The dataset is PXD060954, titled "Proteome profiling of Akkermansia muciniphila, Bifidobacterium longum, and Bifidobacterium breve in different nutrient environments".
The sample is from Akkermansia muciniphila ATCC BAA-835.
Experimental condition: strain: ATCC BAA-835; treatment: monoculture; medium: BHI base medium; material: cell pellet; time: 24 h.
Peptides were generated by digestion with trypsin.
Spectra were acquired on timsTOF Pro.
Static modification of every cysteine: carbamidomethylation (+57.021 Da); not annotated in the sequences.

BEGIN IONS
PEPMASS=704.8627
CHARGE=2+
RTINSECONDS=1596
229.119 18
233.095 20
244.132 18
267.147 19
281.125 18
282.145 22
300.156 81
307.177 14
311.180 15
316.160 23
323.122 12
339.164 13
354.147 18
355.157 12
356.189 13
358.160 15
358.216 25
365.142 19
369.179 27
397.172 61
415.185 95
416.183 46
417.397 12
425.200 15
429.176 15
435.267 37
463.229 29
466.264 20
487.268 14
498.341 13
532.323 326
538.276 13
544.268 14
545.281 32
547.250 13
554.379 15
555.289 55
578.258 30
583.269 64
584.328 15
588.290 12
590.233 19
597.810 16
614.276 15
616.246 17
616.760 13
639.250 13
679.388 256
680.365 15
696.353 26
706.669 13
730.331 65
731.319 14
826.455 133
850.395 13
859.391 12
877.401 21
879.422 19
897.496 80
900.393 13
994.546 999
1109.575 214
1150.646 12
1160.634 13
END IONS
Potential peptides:
1. GELDPAFFPLFR [0.99]
Monoisotopic mass: 1407.7187 Da | Precursor error: -5.6 ppm | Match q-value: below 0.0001 | Protein: Cof-like hydrolase (Amuc_1549, B2ULI3) | Location: 20-31 | Protein's organism: Akkermansia muciniphila | Observed mass: 1407.711 Da
Interpreted peaks: 229.12 int. LD, 282.15 b3-H2O+, 300.16 b3+, 358.16 int. ELD, 397.17 b4-H2O+, 415.19 b4+, 435.27 y3+, 463.23 int. PAFF, 532.32 y4+, 555.29 y9++, 583.27 b6+, 679.39 y5+, 696.35 parent-NH3++, 730.33 b7+, 826.46 y6+, 859.39 b8-H2O+, 877.40 b8+, 897.50 y7+, 994.55 y8+, 1109.58 y9+